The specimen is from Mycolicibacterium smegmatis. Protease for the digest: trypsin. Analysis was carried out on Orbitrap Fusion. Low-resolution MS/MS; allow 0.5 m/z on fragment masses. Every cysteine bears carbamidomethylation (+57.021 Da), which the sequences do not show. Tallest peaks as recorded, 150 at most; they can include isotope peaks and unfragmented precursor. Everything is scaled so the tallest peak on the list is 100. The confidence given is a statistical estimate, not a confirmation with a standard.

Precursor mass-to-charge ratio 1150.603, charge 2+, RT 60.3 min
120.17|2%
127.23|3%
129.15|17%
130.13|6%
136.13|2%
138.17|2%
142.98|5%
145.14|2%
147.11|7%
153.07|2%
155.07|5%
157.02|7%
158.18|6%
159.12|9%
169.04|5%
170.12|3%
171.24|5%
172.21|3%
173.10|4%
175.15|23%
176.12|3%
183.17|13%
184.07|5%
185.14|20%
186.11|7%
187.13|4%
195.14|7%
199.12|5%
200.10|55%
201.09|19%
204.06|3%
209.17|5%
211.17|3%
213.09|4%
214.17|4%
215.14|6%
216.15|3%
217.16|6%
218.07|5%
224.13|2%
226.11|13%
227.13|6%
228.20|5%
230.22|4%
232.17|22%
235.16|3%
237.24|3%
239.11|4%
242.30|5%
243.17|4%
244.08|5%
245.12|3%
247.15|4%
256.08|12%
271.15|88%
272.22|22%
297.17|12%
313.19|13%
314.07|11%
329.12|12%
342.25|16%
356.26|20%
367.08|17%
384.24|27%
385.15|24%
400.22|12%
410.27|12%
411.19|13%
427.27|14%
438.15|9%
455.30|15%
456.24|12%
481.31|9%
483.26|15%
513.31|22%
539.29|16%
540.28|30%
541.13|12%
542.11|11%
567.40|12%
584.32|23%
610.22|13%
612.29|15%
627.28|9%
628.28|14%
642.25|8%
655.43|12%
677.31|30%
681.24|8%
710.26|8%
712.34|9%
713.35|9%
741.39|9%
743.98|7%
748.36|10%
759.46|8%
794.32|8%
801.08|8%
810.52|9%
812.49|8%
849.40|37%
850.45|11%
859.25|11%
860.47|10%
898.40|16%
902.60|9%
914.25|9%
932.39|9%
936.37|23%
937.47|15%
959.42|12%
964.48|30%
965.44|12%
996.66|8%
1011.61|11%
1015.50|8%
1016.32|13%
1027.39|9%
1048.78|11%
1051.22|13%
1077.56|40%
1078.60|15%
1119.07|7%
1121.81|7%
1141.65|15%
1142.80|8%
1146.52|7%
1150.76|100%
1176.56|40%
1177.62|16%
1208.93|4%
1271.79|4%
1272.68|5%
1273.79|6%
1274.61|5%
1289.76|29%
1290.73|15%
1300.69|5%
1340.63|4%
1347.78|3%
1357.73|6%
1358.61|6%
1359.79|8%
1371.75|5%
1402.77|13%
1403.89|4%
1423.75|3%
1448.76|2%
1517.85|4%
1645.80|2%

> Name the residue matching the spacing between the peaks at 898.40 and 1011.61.
The residue mass of leucine or isoleucine (L/I) is 113.08, which matches the gap of 113.21.

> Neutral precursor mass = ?
A neutral mass of 2299.191 Da follows from (m/z − 1.00728) × 2.

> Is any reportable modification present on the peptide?
None to report.

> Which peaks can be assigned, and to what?
mz,ion
147.11,y1 +K
483.26,y4 +HQA
540.28,y5 +G
677.31,y6 +H
748.36,y7 +A
849.40,y8 +T
964.48,y9 +D
1077.56,y10 +I
1176.56,y11 +V
1289.76,y12 +L
1402.77,y13 +L
1517.85,y14 +D
759.46,y14++
1645.80,y16 +GA
859.25,y17++ +A
1015.50,y20++ +LAE
1051.22,y21++ +A
200.10,b2 +AQ
271.15,b3 +A
384.24,b4 +L
455.30,b5 +A
584.32,b6 +E
655.43,b7 +A
712.34,b8 +G
898.40,b10 +AD
1011.61,b11 +L
129.15,y1-H2O
1271.79,y12-H2O
1272.68,y12-NH3
183.17,b2-NH3
438.15,b5-NH3
356.26,a4
427.27,a5
627.28,a7
1423.75,a15
1141.65,precursor-H2O++
541.13,y5 iso1
850.45,y8 iso1
965.44,y9 iso1
1078.60,y10 iso1
1177.62,y11 iso1
1290.73,y12 iso1
1403.89,y13 iso1

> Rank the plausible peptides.
AQALAEAGADLLVIDTAHGHQAK [confident]

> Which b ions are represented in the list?
b2, b3, b4, b5, b6, b7, b8, b10 and b11.